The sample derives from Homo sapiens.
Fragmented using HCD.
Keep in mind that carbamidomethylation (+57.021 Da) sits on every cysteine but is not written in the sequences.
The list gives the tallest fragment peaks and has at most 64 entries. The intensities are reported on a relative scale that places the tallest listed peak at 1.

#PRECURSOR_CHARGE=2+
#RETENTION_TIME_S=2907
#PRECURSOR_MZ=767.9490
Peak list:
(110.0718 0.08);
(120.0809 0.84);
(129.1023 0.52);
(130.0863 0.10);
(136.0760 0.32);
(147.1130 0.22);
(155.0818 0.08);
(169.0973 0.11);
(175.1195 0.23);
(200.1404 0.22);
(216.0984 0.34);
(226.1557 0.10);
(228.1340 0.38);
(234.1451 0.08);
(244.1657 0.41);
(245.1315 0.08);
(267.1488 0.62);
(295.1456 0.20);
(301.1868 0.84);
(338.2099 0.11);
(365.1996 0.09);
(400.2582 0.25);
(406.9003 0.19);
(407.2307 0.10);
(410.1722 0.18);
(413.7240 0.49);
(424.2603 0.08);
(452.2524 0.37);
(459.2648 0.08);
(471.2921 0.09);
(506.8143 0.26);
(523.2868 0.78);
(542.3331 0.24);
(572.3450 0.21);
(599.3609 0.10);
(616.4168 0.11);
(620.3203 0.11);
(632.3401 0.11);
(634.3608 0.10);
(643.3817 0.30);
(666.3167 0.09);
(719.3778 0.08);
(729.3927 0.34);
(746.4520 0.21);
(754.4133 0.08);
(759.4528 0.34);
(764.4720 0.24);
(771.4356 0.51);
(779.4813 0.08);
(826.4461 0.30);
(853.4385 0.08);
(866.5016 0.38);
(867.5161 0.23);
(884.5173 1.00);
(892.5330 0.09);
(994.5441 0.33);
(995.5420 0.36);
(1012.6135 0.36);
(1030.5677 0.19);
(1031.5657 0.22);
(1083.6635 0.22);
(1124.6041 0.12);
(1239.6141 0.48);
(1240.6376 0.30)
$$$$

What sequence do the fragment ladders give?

With m/z 767.9490 and charge 2+, the precursor has a neutral mass of 1533.883 Da.

y ladder (C-terminus first), start = water + proton (19.018):
y1 147.1130: +128.0952 = K
y2 244.1657: +97.0527 = P
y3 301.1868: +57.0211 = G
y4 400.2582: +99.0714 = V
y5 471.2921: +71.0339 = A
y6 572.3450: +101.0529 = T
y7 643.3817: +71.0367 = A
y8 771.4356: +128.0539 = Q
y9 884.5173: +113.0817 = L/I
y10 1012.6135: +128.0962 = K
y11 1083.6635: +71.0500 = A
Spacing between the final y ion and MH+: 451.23 = an unassigned stretch

b ions in order from the N-terminus, measured from a proton (1.007):
b? 338.2099: +337.2026 = an unassigned stretch
b? 452.2524: +114.0425 = N
b? 523.2868: +71.0344 = A
b? 764.4720: +241.1852 = tentatively K + L/I, order unknown
b? 892.5330: +128.0610 = Q

That gives <gap 337.2026>NAKLQATAVGPK; these steps do not settle the rest. I and L are not distinguished.

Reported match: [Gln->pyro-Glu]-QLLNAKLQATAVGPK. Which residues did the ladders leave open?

[Gln->pyro-Glu]-QLL weighs 337.200, for the gap of 337.2026.
Its calculated mass is 1533.888 Da, and the precursor gives 1533.883.

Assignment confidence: very strong
Peak identities: [(129.1023, "y1-H2O"), (130.0863, "y1-NH3"), (147.1130, "y1"), (155.0818, "internal-GP"), (200.1404, "internal-AK"), (226.1557, "y2-H2O"), (228.1340, "internal-LN"), (244.1657, "y2"), (301.1868, "y3"), (338.2099, "b3"), (400.2582, "y4"), (424.2603, "a4"), (452.2524, "b4"), (471.2921, "y5"), (506.8143, "y10^2+"), (523.2868, "b5"), (542.3331, "y11^2+"), (572.3450, "y6"), (599.3609, "y12^2+"), (634.3608, "b6-NH3"), (643.3817, "y7"), (746.4520, "b7-H2O"), (754.4133, "y8-NH3"), (759.4528, "precursor-NH3^2+"), (764.4720, "b7"), (771.4356, "y8"), (866.5016, "y9-H2O"), (867.5161, "y9-NH3"), (884.5173, "y9"), (892.5330, "b8"), (1012.6135, "y10"), (1083.6635, "y11")]